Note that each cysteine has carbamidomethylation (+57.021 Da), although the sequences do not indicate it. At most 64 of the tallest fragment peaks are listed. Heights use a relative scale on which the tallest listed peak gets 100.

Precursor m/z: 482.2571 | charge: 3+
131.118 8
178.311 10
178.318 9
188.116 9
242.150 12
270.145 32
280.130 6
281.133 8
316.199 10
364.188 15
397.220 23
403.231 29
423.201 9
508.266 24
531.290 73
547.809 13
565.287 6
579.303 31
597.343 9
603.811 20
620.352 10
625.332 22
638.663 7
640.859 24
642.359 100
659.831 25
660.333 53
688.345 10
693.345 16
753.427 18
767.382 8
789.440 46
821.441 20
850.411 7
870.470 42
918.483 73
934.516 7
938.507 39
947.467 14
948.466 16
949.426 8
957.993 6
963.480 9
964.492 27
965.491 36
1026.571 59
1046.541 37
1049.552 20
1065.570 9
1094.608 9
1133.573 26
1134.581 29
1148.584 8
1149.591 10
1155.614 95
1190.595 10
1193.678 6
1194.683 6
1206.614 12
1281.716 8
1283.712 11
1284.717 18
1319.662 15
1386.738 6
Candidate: HLEDIKQGRVSY [firm, 99%]
Elemental formula: C63H101N19O20; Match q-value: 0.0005; Protein: FRAS1-related extracellular matrix protein 2 (FREM2, Q5SZK8); Residues: 891-902; Organism: Homo sapiens; Neutral mass: 1443.749 Da; Residues whose order the peaks leave open: H1-E3, D4-I5
Annotated peaks:
131.118 8 n/a
178.311 10 n/a
178.318 9 n/a
188.116 9 n/a
242.150 12 n/a
270.145 32 n/a
280.130 6 n/a
281.133 8 n/a
316.199 10 n/a
364.188 15 n/a
397.220 23 c3
403.231 29 n/a
423.201 9 n/a
508.266 24 z4
531.290 73 n/a
547.809 13 c9^2
565.287 6 z5
579.303 31 n/a
597.343 9 c10^2
603.811 20 n/a
620.352 10 n/a
625.332 22 c5
638.663 7 n/a
640.859 24 c11^2
642.359 100 n/a
659.831 25 n/a
660.333 53 n/a
688.345 10 n/a
693.345 16 z6
753.427 18 c6
767.382 8 n/a
789.440 46 n/a
821.441 20 z7
850.411 7 n/a
870.470 42 n/a
918.483 73 n/a
934.516 7 n/a
938.507 39 c8
947.467 14 n/a
948.466 16 n/a
949.426 8 n/a
957.993 6 n/a
963.480 9 n/a
964.492 27 n/a
965.491 36 n/a
1026.571 59 n/a
1046.541 37 n/a
1049.552 20 z9
1065.570 9 y9
1094.608 9 c9
1133.573 26 n/a
1134.581 29 n/a
1148.584 8 n/a
1149.591 10 n/a
1155.614 95 n/a
1190.595 10 n/a
1193.678 6 c10
1194.683 6 c10 M+1
1206.614 12 n/a
1281.716 8 n/a
1283.712 11 n/a
1284.717 18 n/a
1319.662 15 n/a
1386.738 6 n/a

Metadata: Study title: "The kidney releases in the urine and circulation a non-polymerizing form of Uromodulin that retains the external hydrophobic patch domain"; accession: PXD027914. Material from Homo sapiens was analysed. Conditions of this sample: method: Orbitrap Fusion Lumos, chymotrypsin digest, EThcD. Protein cleavage by chymotrypsin. These are EThcD spectra.